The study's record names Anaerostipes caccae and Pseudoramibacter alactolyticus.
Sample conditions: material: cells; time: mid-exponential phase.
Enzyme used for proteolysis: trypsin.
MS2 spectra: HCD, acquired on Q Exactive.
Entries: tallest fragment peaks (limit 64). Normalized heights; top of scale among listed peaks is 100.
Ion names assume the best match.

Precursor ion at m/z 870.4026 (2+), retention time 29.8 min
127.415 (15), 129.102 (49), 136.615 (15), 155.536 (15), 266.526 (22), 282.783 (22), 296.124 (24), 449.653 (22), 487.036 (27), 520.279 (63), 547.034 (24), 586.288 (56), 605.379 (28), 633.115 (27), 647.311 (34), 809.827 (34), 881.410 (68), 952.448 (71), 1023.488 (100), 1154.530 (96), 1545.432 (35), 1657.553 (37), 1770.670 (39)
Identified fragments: y6 647.31; y8 +YA 881.41; y9 +A 952.45; y10 +A 1023.49; y11 +M 1154.53; b5 586.29
Call: TEQNLMAAYAGESQAR
Probability: 90%
Monoisotopic mass: 1738.7944 Da
Mass error: -2.2 ppm
Explained intensity: 46%
Bond coverage: 5 of 15
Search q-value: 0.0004
Protein: Rubrerythrin (ANACAC_02855, B0MH93)
Position in protein: 9-24
Organism: Anaerostipes caccae